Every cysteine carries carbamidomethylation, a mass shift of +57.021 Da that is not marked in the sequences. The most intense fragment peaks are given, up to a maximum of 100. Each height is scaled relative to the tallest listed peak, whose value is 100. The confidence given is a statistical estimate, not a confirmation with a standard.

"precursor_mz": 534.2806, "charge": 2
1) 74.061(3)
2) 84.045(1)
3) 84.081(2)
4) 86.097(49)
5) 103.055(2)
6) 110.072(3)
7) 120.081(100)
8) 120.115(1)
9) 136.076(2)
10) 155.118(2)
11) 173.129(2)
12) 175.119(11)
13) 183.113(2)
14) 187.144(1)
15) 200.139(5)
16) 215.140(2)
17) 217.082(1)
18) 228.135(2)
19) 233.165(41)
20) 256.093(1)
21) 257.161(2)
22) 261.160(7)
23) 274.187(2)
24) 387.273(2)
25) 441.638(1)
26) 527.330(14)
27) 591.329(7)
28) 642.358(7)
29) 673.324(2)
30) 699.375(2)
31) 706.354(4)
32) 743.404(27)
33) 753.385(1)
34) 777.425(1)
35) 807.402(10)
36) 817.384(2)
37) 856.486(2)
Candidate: FLTDGM(ox)LVR
Confidence: 99%
Modifications: oxidation on M6
Chemical formula: C47H78N12O14S
Share of listed intensity explained: 90%
Cleavages seen: 6 of 8
From protein: Probable ATP-dependent RNA helicase DHX35 (DHX35, Q9H5Z1)
Location: 151-159
Precursor neutral mass: 1066.547 Da
Assigned peaks:
74.061,imm T
86.097,imm L/I
120.081,imm F
175.119,y1
187.144,internal-LT-28
215.140,internal-LT
217.082,internal-TD
233.165,a2
257.161,y2-17
261.160,b2
274.187,y2
387.273,y3
527.330,y5-64
591.329,y5
642.358,y6-64
706.354,y6
743.404,y7-64
807.402,y7
856.486,y8-64

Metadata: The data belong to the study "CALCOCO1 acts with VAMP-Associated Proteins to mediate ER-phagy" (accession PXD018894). The sample was obtained from Homo sapiens. Sample details: strain: Flp-In T-REx HEK293; material: cell lysate; genotype: stable expression of EGFP-CALCOCO1; treatment: bait: EGFP-CALCOCO1; extract: GFP immunoprecipitate. Protease for the digest: trypsin. MS2 spectra: HCD, acquired on Q Exactive.